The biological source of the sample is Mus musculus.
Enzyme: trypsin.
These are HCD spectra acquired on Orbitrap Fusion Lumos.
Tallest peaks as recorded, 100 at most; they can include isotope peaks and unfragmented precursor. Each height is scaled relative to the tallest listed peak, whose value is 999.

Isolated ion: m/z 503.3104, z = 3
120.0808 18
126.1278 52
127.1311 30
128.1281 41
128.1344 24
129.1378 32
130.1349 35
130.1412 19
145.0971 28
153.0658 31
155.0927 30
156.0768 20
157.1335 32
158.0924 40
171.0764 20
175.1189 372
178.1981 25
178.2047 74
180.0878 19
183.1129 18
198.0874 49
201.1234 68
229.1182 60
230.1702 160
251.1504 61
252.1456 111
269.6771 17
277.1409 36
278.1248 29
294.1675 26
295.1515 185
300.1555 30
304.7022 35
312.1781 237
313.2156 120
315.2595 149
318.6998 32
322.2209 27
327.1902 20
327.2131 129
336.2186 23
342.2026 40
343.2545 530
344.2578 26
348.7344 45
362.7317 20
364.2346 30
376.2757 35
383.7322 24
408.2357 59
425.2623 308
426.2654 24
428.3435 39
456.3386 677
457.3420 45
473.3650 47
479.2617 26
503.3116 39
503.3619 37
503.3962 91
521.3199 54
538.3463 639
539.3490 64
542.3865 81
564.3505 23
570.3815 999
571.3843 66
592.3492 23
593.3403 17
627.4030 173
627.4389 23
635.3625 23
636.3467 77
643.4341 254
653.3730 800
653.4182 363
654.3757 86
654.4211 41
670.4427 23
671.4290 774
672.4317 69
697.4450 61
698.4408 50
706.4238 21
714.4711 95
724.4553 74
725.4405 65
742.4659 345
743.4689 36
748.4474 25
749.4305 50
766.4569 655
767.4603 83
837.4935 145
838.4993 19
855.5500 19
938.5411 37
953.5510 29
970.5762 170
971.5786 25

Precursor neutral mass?
Multiplying (m/z − 1.00728) by 3 gives a neutral mass of 1506.909 Da.

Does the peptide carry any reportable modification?
Yes, it bears a TMT 6/10/11-plex tag on the N-terminus.

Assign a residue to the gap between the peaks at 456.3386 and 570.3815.
Difference 114.0429, in line with asparagine (N) (residue mass 114.0429).

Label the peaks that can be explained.
175.1189 is y1+, 312.1781 is y2+, 425.2623 is y3+, 538.3463 is y4+, 269.6771 is y4++, 653.3730 is y5+, 327.1902 is y5++, 766.4569 is y6+, 383.7322 is y6++, 837.4935 is y7+, 938.5411 is y8+, 343.2545 is b1+, 456.3386 is b2+, 570.3815 is b3+, 671.4290 is b4+, 742.4659 is b5+, 855.5500 is b6+, 970.5762 is b7+, 158.0924 is y1-NH3+, 294.1675 is y2-H2O+, 295.1515 is y2-NH3+, 408.2357 is y3-NH3+, 521.3199 is y4-NH3+, 635.3625 is y5-H2O+, 636.3467 is y5-NH3+, 748.4474 is y6-H2O+, 749.4305 is y6-NH3+, 653.4182 is b4-H2O+, 724.4553 is b5-H2O+, 725.4405 is b5-NH3+, 953.5510 is b7-NH3+, 315.2595 is a1+, 428.3435 is a2+, 542.3865 is a3+, 643.4341 is a4+, 714.4711 is a5+, 503.3116 is prec+++, 201.1234 is internal LD-CO, 229.1182 is internal LD, 251.1504 is internal LH, 300.1555 is internal ALD, 342.2026 is internal LDL, 364.2346 is internal LLH, 479.2617 is internal DLLH, 230.1702 is intact tag, 126.1278 is reporter, 127.1311 is reporter, 128.1281 is reporter, 128.1344 is reporter, 129.1378 is reporter, 130.1349 is reporter, 130.1412 is reporter, 344.2578 is b1+ isotope, 426.2654 is y3+ isotope, 457.3420 is b2+ isotope, 539.3490 is y4+ isotope, 571.3843 is b3+ isotope, 654.3757 is y5+ isotope, 654.4211 is b4-H2O+ isotope, 672.4317 is b4+ isotope, 743.4689 is b5+ isotope, 767.4603 is y6+ isotope, 838.4993 is y7+ isotope, 971.5786 is b7+ isotope

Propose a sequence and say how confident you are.
[TMT6plex]-ILNTALDLLHR
Match confidence: 0.99
Could also be: n/a

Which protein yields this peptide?
Isochorismatase domain-containing protein 2A (Isoc2a, P85094), residues 115 to 125.

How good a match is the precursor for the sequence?
The mass error is +0.6 ppm, as the calculated m/z is 503.3101.

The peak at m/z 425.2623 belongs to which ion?
m/z: 425.2623 | Ion: y3+ | Description: the last 3 residues (LHR), charge 1+